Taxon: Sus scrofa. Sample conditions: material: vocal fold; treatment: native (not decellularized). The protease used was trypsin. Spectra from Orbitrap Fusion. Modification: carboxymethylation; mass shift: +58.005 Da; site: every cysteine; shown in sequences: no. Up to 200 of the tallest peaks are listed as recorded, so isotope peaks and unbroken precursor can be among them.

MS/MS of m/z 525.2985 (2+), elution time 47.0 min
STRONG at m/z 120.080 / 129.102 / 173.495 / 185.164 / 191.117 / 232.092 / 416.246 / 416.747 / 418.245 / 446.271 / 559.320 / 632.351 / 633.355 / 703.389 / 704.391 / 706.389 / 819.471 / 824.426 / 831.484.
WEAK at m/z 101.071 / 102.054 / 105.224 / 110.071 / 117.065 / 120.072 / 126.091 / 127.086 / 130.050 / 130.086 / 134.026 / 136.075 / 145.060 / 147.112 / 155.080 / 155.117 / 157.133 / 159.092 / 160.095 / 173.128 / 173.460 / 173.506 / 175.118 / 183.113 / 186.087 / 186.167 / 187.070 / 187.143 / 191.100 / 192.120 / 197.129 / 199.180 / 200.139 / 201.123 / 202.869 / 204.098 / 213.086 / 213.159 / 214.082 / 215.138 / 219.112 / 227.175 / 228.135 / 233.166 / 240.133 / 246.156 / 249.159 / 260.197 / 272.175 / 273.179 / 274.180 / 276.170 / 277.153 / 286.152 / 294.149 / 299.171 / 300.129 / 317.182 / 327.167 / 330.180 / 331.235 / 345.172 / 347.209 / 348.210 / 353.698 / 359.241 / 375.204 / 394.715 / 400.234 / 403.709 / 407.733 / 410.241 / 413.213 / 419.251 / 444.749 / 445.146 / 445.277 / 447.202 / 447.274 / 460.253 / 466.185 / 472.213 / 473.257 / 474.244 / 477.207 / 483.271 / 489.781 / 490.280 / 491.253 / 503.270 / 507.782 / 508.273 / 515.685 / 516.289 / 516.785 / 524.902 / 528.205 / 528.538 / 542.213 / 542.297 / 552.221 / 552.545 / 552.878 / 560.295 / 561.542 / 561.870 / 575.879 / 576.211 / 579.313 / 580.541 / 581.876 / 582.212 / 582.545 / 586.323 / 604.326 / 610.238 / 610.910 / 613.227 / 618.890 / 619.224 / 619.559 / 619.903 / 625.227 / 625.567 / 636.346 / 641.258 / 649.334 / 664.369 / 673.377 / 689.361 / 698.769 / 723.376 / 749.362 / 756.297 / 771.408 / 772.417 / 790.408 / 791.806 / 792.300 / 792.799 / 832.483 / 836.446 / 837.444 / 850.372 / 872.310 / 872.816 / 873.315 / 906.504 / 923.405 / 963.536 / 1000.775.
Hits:
* AFKAWSLAR [high]
Share of listed intensity explained: 39% | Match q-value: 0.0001
Fragment assignments:
  175.118 y1
  246.156 y2
  359.241 y3
  446.271 y4
  632.351 y5
  703.389 y6
  831.484 y7
  416.246 y7^2+
  489.781 y8^2+
  219.112 b2
  347.209 b3
  418.245 b4
  604.326 b5
  407.733 y7-17^2+
  330.180 b3-17
  400.234 b4-18
  294.149 b5-17^2+
  191.117 a2
  516.289 precursor-18^2+
  516.785 precursor-17^2+
  120.080 immonium F
  159.092 immonium W
  192.120 a2 isotope
  348.210 b3 isotope
  416.747 y7^2+ isotope
  419.251 b4 isotope
  447.274 y4 isotope
  490.280 y8^2+ isotope
  633.355 y5 isotope
  704.391 y6 isotope
  832.483 y7 isotope